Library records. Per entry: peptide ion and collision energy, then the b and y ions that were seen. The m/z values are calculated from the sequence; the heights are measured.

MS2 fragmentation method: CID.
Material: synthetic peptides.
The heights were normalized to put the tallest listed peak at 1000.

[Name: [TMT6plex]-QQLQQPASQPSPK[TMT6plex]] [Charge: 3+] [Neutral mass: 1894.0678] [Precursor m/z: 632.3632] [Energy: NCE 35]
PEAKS
237.168=20 "y2(2+)"
329.210=290 "y4(2+)"
358.229=10 "b1"
376.276=100 "y1"
393.240=70 "y5(2+)"
436.756=40 "y6(2+)"
472.274=20 "y7(2+)"
473.328=200 "y2"
486.287=30 "b2"
520.801=400 "y8(2+)"
560.361=70 "y3"
584.830=40 "y9(2+)"
599.371=70 "b3"
657.413=1000 "y4"
727.430=150 "b4"
769.430=10 "y12(2+)"
785.472=30 "y5"
855.489=670 "b5"
872.504=40 "y6"
1023.578=80 "b7"
1040.594=20 "y8"
1110.610=30 "b8"
1238.669=110 "b9"
//

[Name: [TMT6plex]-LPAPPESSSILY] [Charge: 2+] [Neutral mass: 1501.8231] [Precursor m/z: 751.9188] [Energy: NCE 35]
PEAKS
295.165=316 "y2"
343.254=316 "b1"
511.344=1000 "b3"
669.345=105 "y6"
834.492=105 "b6"
921.524=53 "b7"
992.494=684 "y9"
1008.556=105 "b8"
1095.588=105 "b9"
1160.583=369 "y11"
1208.672=737 "b10"
//

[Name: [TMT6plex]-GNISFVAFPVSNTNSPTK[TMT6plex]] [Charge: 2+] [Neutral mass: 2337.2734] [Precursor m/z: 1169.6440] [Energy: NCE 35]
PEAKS
376.276=40 "y1"
401.235=50 "b2"
514.319=90 "b3"
574.376=200 "y3"
601.351=150 "b4"
661.408=90 "y4"
748.419=310 "b5"
775.451=50 "y5"
847.488=470 "b6"
876.499=70 "y6"
918.525=720 "b7"
990.542=70 "y7"
1065.593=760 "b8"
1077.574=210 "y8"
1176.642=10 "y9"
1261.714=90 "b10"
1273.695=1000 "y10"
1348.746=30 "b11"
1420.763=310 "y11"
1462.789=30 "b12"
1491.800=320 "y12"
1563.837=20 "b13"
1590.869=100 "y13"
1677.880=40 "b14"
1737.937=50 "y14"
1764.912=50 "b15"
1824.969=70 "y15"
1963.012=20 "b17"
//

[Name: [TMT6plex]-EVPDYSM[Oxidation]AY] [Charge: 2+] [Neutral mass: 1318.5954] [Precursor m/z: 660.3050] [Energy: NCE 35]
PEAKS
253.118=389 "y2"
359.213=56 "b1"
400.154=222 "y3"
458.281=1000 "b2"
487.186=389 "y4"
555.334=278 "b3"
650.249=278 "y5"
670.361=278 "b4"
833.424=944 "b5"
862.329=833 "y7"
920.456=444 "b6"
1067.492=1000 "b7"
1138.529=222 "b8"
//

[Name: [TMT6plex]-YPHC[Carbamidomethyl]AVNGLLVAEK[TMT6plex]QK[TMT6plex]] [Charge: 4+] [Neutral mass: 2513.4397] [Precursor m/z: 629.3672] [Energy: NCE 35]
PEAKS
314.176=80 "b3(2+)"
330.883=20 "y4(3+)"
376.276=100 "y1"
393.234=120 "b1"
394.192=350 "b4(2+)"
425.280=10 "y7(3+)"
429.710=500 "b5(2+)"
431.300=80 "y3(2+)"
462.974=20 "y8(3+)"
479.244=200 "b6(2+)"
481.982=10 "y9(3+)"
490.286=60 "b2"
495.821=170 "y4(2+)"
504.334=80 "y2"
519.996=10 "y10(3+)"
531.340=410 "y5(2+)"
536.266=310 "b7(2+)"
553.019=20 "y11(3+)"
564.777=500 "b8(2+)"
580.874=650 "y6(2+)"
621.319=60 "b9(2+)"
637.416=500 "y7(2+)"
671.045=50 "b14(3+)"
675.727=20 "y14(3+)"
677.861=270 "b10(2+)"
693.958=190 "y8(2+)"
713.731=50 "b15(3+)"
722.469=540 "y9(2+)"
727.395=120 "b11(2+)"
762.913=110 "b12(2+)"
779.490=1000 "y10(2+)"
787.376=110 "b4"
827.435=30 "b13(2+)"
829.024=430 "y11(2+)"
858.413=30 "b5"
861.592=20 "y3"
864.543=280 "y12(2+)"
944.558=80 "y13(2+)"
957.481=30 "b6"
1061.672=20 "y5"
//

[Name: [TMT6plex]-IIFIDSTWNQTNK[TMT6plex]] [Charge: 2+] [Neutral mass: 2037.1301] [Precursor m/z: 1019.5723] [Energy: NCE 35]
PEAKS
343.254=220 "b1"
376.276=100 "y1"
456.338=290 "b2"
490.319=110 "y2"
591.366=150 "y3"
603.407=410 "b3"
604.317=100 "y8(2+)"
716.491=270 "b4"
718.373=10 "y10(2+)"
719.425=90 "y4"
831.518=1000 "b5"
833.468=250 "y5"
848.449=20 "y12(2+)"
918.550=150 "b6"
1120.595=150 "y7"
1205.677=40 "b8"
1207.627=880 "y8"
1319.720=60 "b9"
1322.654=410 "y9"
1435.738=180 "y10"
1447.778=80 "b10"
1548.826=40 "b11"
1582.806=220 "y11"
1662.869=60 "b12"
1695.890=200 "y12"
//

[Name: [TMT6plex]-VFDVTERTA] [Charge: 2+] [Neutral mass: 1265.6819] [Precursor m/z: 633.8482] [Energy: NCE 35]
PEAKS
329.239=90 "b1"
338.685=10 "y6(2+)"
347.204=100 "y3"
469.733=20 "y8(2+)"
476.246=60 "y4"
538.801=270 "b7(2+)"
577.294=1000 "y5"
589.324=90 "b8(2+)"
591.334=600 "b3"
676.362=490 "y6"
690.402=80 "b4"
791.389=120 "y7"
920.493=130 "b6"
938.458=170 "y8"
//

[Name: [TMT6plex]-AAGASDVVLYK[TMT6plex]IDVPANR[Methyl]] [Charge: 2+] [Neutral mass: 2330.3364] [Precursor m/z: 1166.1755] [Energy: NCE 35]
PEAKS
372.244=30 "b2"
429.266=30 "b3"
471.267=210 "y4"
500.303=50 "b4"
570.336=900 "y5"
587.335=50 "b5"
685.363=90 "y6"
702.362=460 "b6"
716.430=30 "y10(2+)"
765.964=20 "y11(2+)"
767.456=30 "b11(2+)"
798.447=120 "y7"
801.430=210 "b7"
815.498=230 "y12(2+)"
823.998=40 "b12(2+)"
873.012=50 "y13(2+)"
881.511=250 "b13(2+)"
900.499=280 "b8"
916.528=30 "y14(2+)"
931.045=150 "b14(2+)"
952.046=20 "y15(2+)"
979.572=30 "b15(2+)"
980.557=40 "y16(2+)"
1013.583=250 "b9"
1015.090=70 "b16(2+)"
1016.075=70 "y17(2+)"
1072.112=30 "b17(2+)"
1155.705=70 "y8"
1176.646=60 "b10"
1318.768=200 "y9"
1431.852=250 "y10"
1530.921=130 "y11"
1533.904=170 "b11"
1629.989=270 "y12"
1646.988=120 "b12"
1745.016=50 "y13"
1762.015=1000 "b13"
1832.048=50 "y14"
1861.083=250 "b14"
1903.085=10 "y15"
1960.106=40 "y16"
//

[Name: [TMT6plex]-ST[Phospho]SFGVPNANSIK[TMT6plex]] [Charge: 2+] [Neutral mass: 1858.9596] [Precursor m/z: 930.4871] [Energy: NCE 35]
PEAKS
317.202=20 "b1"
376.276=200 "y1"
486.787=60 "y7(2+)"
489.360=40 "y2"
498.216=90 "b2"
576.392=60 "y3"
585.248=30 "b3"
690.435=80 "y4"
732.317=60 "b4"
761.472=60 "y5"
772.390=80 "y12(2+)"
789.338=100 "b5"
875.515=40 "y6"
888.407=600 "b6"
972.568=1000 "y7"
1071.636=70 "y8"
1099.502=20 "b8"
1128.657=190 "y9"
1170.539=30 "b9"
1275.726=110 "y10"
1284.582=20 "b10"
1362.758=390 "y11"
1484.698=30 "b12"
//

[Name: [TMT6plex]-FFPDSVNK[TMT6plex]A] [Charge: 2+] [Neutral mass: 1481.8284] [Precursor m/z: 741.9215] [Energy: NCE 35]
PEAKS
377.239=560 "b1"
447.313=100 "y2"
480.272=30 "y7(2+)"
524.307=950 "b2"
553.806=50 "y8(2+)"
561.356=180 "y3"
621.360=20 "b3"
660.424=80 "y4"
697.398=400 "b8(2+)"
736.387=310 "b4"
747.456=580 "y5"
823.419=50 "b5"
862.483=60 "y6"
922.487=60 "b6"
959.536=1000 "y7"
1036.530=40 "b7"
1106.604=340 "y8"
//

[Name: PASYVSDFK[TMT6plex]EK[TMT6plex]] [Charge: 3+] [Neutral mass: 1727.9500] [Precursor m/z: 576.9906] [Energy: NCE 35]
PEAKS
169.097=28 "b2"
256.129=42 "b3"
376.276=167 "y1"
419.193=83 "b4"
431.792=111 "y3(2+)"
505.318=389 "y2"
518.261=181 "b5"
562.839=639 "y5(2+)"
605.293=28 "b6"
606.355=972 "y6(2+)"
612.827=83 "b9(2+)"
655.890=347 "y7(2+)"
677.348=111 "b10(2+)"
720.320=83 "b7"
737.421=236 "y8(2+)"
780.937=1000 "y9(2+)"
816.456=236 "y10(2+)"
//

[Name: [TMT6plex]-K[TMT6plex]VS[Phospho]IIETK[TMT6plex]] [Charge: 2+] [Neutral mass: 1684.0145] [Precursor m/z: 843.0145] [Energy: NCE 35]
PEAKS
376.276=560 "y1"
477.323=290 "y2"
500.270=30 "y6(2+)"
587.428=300 "b1"
604.856=40 "b6(2+)"
606.366=210 "y3"
655.380=150 "b7(2+)"
686.497=1000 "b2"
719.450=160 "y4"
832.534=160 "y5"
853.495=20 "b3"
966.579=30 "b4"
999.532=140 "y6"
1079.663=150 "b5"
1098.601=70 "y7"
1208.706=140 "b6"
1309.753=40 "b7"
//